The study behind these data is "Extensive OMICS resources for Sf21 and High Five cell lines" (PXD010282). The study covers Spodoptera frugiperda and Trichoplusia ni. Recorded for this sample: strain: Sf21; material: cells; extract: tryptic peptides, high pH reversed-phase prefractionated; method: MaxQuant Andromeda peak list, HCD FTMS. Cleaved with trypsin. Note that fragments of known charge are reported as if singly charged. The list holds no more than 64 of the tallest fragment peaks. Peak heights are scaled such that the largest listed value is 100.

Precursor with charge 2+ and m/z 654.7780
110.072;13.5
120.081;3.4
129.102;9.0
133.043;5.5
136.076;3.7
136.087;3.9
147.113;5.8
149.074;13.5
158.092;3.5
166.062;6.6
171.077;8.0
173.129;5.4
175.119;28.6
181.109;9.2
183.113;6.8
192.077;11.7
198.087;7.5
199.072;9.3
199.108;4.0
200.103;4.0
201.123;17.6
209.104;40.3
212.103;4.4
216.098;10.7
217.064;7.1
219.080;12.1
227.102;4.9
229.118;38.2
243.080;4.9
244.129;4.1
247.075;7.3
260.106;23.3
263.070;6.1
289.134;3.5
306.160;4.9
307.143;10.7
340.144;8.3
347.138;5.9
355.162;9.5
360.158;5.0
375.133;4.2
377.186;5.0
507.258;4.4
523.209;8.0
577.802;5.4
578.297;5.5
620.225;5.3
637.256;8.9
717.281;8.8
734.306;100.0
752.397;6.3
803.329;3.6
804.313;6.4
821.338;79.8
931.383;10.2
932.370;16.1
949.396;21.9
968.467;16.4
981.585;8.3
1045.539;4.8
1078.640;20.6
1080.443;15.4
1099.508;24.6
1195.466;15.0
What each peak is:
y1 +R	175.12
y2 +M	306.16
y4 +GC(cam)	523.21
y5 +N	637.26
y6 +P	734.31
y7 +S	821.34
y8 +Q	949.40
y9 +M	1080.44
y10 +D	1195.47
b2 +ID	229.12
b3 +M	360.16
y1-NH3	158.09
y2-NH3	289.13
y5-NH3	620.23
y6-NH3	717.28
y7-H2O	803.33
y7-NH3	804.31
y8-H2O	931.38
y8-NH3	932.37
a2	201.12
QS-H2O internal	198.09
PN internal	212.10
QS internal	216.10
DM-CO internal	219.08
DM internal	247.08
MQ internal	260.11
MQS internal	347.14
DMQ internal	375.13
immonium C(cam)	133.04
Hits: {"IDMQSPNGC(cam)MR": "99%"}
Modifications: carbamidomethylation on C9
Precursor mass error: -0.5 ppm
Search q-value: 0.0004
Order taken from the database: G8-C9